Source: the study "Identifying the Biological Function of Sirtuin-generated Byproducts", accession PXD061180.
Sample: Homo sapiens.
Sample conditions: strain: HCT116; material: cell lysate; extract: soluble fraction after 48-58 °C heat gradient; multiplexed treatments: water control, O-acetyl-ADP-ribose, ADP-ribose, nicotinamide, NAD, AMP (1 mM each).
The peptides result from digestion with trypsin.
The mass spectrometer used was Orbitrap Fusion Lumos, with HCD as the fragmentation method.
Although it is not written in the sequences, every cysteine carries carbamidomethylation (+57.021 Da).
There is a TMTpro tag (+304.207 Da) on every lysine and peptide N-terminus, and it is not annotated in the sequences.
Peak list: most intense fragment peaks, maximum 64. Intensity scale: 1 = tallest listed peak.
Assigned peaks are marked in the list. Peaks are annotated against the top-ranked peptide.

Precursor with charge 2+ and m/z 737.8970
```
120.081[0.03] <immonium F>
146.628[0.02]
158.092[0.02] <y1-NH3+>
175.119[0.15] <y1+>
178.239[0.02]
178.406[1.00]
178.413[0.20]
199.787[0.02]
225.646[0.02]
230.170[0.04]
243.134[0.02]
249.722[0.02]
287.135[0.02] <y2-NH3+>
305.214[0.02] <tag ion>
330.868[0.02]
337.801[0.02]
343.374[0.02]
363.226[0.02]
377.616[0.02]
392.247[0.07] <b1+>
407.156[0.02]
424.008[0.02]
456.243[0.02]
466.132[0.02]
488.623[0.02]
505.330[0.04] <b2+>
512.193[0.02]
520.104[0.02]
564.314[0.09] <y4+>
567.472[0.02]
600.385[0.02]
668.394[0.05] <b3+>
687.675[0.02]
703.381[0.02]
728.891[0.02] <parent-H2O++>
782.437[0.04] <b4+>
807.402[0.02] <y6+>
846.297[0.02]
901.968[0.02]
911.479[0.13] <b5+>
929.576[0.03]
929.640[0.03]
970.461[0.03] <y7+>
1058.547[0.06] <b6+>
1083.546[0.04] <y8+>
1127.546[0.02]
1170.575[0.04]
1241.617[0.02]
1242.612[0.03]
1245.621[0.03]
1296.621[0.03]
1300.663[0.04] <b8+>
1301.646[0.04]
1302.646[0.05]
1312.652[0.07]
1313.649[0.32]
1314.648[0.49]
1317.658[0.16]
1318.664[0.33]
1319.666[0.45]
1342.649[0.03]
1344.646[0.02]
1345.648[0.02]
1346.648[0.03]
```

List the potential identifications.
1) SIYNEFLER - 99%

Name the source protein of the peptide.
Aldehyde dehydrogenase X, mitochondrial (ALDH1B1, P30837), residues 330 to 338.

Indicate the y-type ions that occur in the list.
y1, y4, y6, y7 and y8.

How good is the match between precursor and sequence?
A theoretical m/z of 737.8967 puts the error at +0.4 ppm.

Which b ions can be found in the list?
b1, b2, b3, b4, b5, b6 and b8.